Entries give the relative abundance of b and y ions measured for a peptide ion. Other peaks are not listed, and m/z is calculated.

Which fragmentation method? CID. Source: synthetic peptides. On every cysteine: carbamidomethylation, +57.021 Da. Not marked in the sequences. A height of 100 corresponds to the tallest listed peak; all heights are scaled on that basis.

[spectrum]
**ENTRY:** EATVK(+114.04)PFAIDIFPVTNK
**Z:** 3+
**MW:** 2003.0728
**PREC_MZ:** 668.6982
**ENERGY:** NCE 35
#Product m/z	intensity (%)	Ion
201.087	2	b(2)
261.156	9	y(2)
279.666	5	y(5)^2
302.135	1	b(3)
353.200	7	y(6)^2
362.203	6	y(3)
401.203	5	b(4)
409.742	3	y(7)^2
444.235	1	b(7)^2
461.272	4	y(4)
467.256	4	y(8)^2
479.753	1	b(8)^2
523.798	7	y(9)^2
536.295	4	b(9)^2
558.325	100	y(5)
559.316	29	y(10)^2
593.809	8	b(10)^2
632.850	4	y(11)^2
643.341	12	b(5)
650.351	12	b(11)^2
681.377	17	y(12)^2
705.393	87	y(6)
723.885	5	b(12)^2
772.411	2	b(13)^2
802.446	17	y(13)^2
818.477	20	y(7)
821.946	2	b(14)^2
851.980	10	y(14)^2
872.469	13	b(15)^2
887.462	2	b(7)
902.504	18	y(15)^2
929.491	2	b(16)^2
933.504	32	y(8)
958.499	3	b(8)
1046.588	6	y(9)
1071.583	2	b(9)
1117.625	1	y(10)
1186.610	3	b(10)

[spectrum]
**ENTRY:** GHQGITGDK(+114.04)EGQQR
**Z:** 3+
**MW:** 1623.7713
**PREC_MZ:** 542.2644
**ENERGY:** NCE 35
#Product m/z	intensity (%)	Ion
175.119	4	y(1)
195.088	30	b(2)
303.178	11	y(2)
323.146	5	b(3)
380.168	2	b(4)
430.223	45	y(6)^2
431.236	12	y(3)
487.736	13	y(7)^2
488.258	64	y(4)
493.252	36	b(5)
504.746	100	b(9)^2
516.247	36	y(8)^2
566.771	33	y(9)^2
569.268	27	b(10)^2
594.299	18	b(6)
597.779	8	b(11)^2
617.300	32	y(5)
623.313	8	y(10)^2
651.321	16	b(7)
651.823	42	y(11)^2
661.808	10	b(12)^2
715.853	53	y(12)^2
725.837	7	b(13)^2
766.348	22	b(8)
784.382	3	y(13)^2
859.438	5	y(6)
974.465	2	y(7)
1008.486	1	b(9)
1031.486	3	y(8)
1132.534	2	y(9)

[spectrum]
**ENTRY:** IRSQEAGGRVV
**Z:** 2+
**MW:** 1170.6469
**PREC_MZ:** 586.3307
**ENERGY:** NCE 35
#Product m/z	intensity (%)	Ion
217.155	4	y(2)
270.192	8	b(2)
343.185	4	b(6)^2
357.224	2	b(3)
371.696	2	b(7)^2
373.256	4	y(3)
400.206	2	b(8)^2
430.277	4	y(4)
478.257	100	b(9)^2
485.283	10	b(4)
487.299	27	y(5)
527.791	40	b(10)^2
529.789	12	y(10)^2
558.336	54	y(6)
614.326	31	b(5)
685.363	10	b(6)
687.378	10	y(7)
742.384	8	b(7)
799.406	8	b(8)
815.437	10	y(8)
902.469	50	y(9)

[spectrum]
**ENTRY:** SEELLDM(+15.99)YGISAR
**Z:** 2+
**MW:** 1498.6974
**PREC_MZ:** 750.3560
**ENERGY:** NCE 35
#Product m/z	intensity (%)	Ion
217.082	3	b(2)
246.156	9	y(2)
333.188	61	y(3)
333.682	8	y(6)^2
346.124	13	b(3)
407.200	3	y(7)^2
446.272	20	y(4)
459.209	20	b(4)
503.294	48	y(5)
521.255	2	y(9)^2
572.293	28	b(5)
577.797	4	y(10)^2
642.319	15	y(11)^2
666.357	33	y(6)
687.320	13	b(6)
706.840	7	y(12)^2
813.392	26	y(7)
834.355	14	b(7)
928.419	100	y(8)
997.418	25	b(8)
1041.503	50	y(9)
1054.440	15	b(9)
1154.587	17	y(10)
1167.524	65	b(10)
1254.556	11	b(11)
1283.630	4	y(11)
1325.593	7	b(12)

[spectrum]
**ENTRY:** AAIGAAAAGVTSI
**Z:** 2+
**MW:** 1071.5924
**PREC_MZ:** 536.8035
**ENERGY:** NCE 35
#Product m/z	intensity (%)	Ion
219.134	22	y(2)
256.166	10	b(3)
313.187	3	b(4)
320.182	42	y(3)
384.224	51	b(5)
419.250	15	y(4)
455.261	37	b(6)
476.271	66	y(5)
526.298	42	b(7)
547.309	44	y(6)
597.336	64	b(8)
618.346	46	y(7)
654.357	10	b(9)
689.383	100	y(8)
753.425	76	b(10)
760.420	7	y(9)
817.441	49	y(10)
854.473	44	b(11)
930.525	2	y(11)
941.505	32	b(12)

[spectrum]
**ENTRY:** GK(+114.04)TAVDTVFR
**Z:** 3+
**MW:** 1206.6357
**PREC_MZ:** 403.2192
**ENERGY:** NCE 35
#Product m/z	intensity (%)	Ion
175.119	8	y(1)
201.111	7	b(3)^2
211.132	5	y(3)^2
236.629	20	b(4)^2
261.655	24	y(4)^2
286.164	56	b(5)^2
300.167	18	b(2)
319.169	30	y(5)^2
322.187	100	y(2)
343.677	34	b(6)^2
368.703	9	y(6)^2
394.201	41	b(7)^2
401.214	3	b(3)
421.256	59	y(3)
443.735	80	b(8)^2
454.745	13	y(8)^2
472.251	47	b(4)
517.269	4	b(9)^2
522.303	33	y(4)
571.320	48	b(5)
575.814	4	y(9)^2
637.330	27	y(5)
686.347	11	b(6)
736.399	4	y(6)
787.394	5	b(7)

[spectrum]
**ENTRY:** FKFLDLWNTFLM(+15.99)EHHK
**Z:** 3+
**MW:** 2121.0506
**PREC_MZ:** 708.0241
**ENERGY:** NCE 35
#Product m/z	intensity (%)	Ion
276.171	8	b(2)
284.172	1	y(2)
405.700	1	y(6)^2
423.239	3	b(3)
479.234	1	y(7)^2
529.758	1	y(8)^2
532.782	1	b(8)^2
536.323	2	b(4)
550.273	2	y(4)
583.306	1	b(9)^2
586.779	1	y(9)^2
651.350	5	b(5)
679.819	17	y(10)^2
697.309	3	y(5)
736.361	8	y(11)^2
764.434	2	b(6)
793.875	9	y(12)^2
810.393	4	y(6)
850.417	19	y(13)^2
851.421	7	b(13)^2
919.950	4	b(14)^2
923.951	100	y(14)^2
957.461	3	y(7)
988.480	4	b(15)^2
1058.509	1	y(8)
1172.552	2	y(9)

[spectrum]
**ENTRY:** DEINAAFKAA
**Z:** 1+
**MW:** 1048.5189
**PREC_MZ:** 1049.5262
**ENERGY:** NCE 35
#Product m/z	intensity (%)	Ion
358.161	1	b(3)
436.255	9	y(4)
472.204	2	b(4)
507.293	4	y(5)
543.241	7	b(5)
578.330	4	y(6)
614.278	16	b(6)
692.373	4	y(7)
761.346	27	b(7)
805.457	9	y(8)
889.441	8	b(8)
934.499	12	y(9)
960.479	100	b(9)

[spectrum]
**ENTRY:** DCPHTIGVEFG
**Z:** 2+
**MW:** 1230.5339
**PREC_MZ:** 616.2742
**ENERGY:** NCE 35
#Product m/z	intensity (%)	Ion
223.108	18	y(2)
276.065	8	b(2)
352.150	14	y(3)
440.703	3	b(8)^2
451.219	2	y(4)
478.745	1	y(9)^2
505.224	19	b(9)^2
508.240	8	y(5)
510.177	4	b(4)
558.761	3	y(10)^2
578.758	100	b(10)^2
722.372	2	y(7)
724.308	15	b(6)
781.330	5	b(7)
880.398	65	b(8)
956.484	29	y(9)
1009.441	66	b(9)

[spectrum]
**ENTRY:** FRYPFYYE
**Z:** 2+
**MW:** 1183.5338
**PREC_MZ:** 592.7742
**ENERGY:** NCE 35
#Product m/z	intensity (%)	Ion
304.177	7	b(2)
311.124	46	y(2)
356.184	2	b(5)^2
437.716	14	b(6)^2
467.240	14	b(3)
474.187	11	y(3)
519.240	100	y(7)^2
564.293	34	b(4)
621.255	2	y(4)
711.361	21	b(5)
718.308	9	y(5)
874.425	83	b(6)
881.372	12	y(6)
1037.488	40	b(7)

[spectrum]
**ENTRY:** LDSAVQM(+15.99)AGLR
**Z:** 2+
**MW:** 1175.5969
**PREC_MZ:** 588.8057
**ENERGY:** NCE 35
#Product m/z	intensity (%)	Ion
175.119	8	y(1)
229.118	9	b(2)
288.203	5	y(2)
316.150	7	b(3)
345.224	26	y(3)
346.181	8	y(6)^2
387.187	11	b(4)
395.716	8	y(7)^2
416.262	21	y(4)
431.234	4	y(8)^2
474.750	41	y(9)^2
486.256	28	b(5)
532.264	9	y(10)^2
563.297	34	y(5)
614.314	8	b(6)
691.356	100	y(6)
761.350	11	b(7)
790.424	42	y(7)
832.387	13	b(8)
861.461	14	y(8)
889.408	4	b(9)
948.493	16	y(9)
1002.492	11	b(10)
1063.520	3	y(10)

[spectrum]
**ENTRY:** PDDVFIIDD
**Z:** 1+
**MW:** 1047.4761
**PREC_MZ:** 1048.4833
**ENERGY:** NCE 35
#Product m/z	intensity (%)	Ion
328.114	10	b(3)
362.156	5	y(3)
427.182	10	b(4)
475.240	9	y(4)
574.251	36	b(5)
622.308	9	y(5)
687.335	100	b(6)
721.377	3	y(6)
800.419	78	b(7)
836.404	4	y(7)
915.446	72	b(8)
951.431	6	y(8)